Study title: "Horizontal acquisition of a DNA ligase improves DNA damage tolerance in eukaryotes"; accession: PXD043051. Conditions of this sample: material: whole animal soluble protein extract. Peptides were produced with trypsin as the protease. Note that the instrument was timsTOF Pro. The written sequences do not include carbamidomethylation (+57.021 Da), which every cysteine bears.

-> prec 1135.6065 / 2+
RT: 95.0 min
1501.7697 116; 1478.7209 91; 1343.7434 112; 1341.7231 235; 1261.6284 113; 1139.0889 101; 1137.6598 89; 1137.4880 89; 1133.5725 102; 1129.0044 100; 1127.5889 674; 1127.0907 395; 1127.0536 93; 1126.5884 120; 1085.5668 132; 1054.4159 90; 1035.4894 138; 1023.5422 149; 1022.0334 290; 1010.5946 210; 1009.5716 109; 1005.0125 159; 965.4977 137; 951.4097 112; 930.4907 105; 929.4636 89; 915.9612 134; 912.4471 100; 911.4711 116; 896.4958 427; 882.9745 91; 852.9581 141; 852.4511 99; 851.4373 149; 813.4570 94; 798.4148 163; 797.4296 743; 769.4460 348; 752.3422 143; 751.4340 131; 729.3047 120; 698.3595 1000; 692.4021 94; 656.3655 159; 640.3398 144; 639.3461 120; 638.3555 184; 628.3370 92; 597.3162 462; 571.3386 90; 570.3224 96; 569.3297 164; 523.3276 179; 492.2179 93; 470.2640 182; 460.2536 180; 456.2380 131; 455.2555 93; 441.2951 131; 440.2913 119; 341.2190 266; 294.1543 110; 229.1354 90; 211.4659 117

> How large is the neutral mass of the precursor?
2269.198 Da; that is (m/z − 1.00728) times 2.

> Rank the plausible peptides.
INLVESLCGFQLVVTHLDGR (firm)

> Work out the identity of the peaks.
341.2190: b(3), 440.2913: b(4), 460.2536: y(4), 569.3297: b(5), 597.3162: y(5), 638.3555: b(6)-H2O, 639.3461: b(6)-NH3, 656.3655: b(6), 698.3595: y(6), 751.4340: b(7)-H2O, 769.4460: b(7), 797.4296: y(7), 851.4373: y(15)^2, 896.4958: y(8), 911.4711: b(8)-H2O, 912.4471: b(8)-NH3, 915.9612: y(16)^2, 929.4636: b(8), 965.4977: y(17)^2, 1009.5716: y(9), 1022.0334: y(18)^2, 1126.5884: precursor-H2O^2, 1127.0907: precursor-NH3^2, 1127.5889: precursor-NH3^2 isotope, 1133.5725: b(10), 1137.6598: y(10), 1261.6284: b(11), 1341.7231: y(12), 1501.7697: y(13)

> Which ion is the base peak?
You are looking at y(6) at m/z 698.3595, which corresponds to the last 6 residues (THLDGR), charge 1+.

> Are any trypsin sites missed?
Count: 0.

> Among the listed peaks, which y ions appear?
y4, y5, y6, y7, y8, y9, y10, y12, y13, y15, y16, y17 and y18.

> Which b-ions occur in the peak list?
b3, b4, b5, b6, b7, b8, b10 and b11.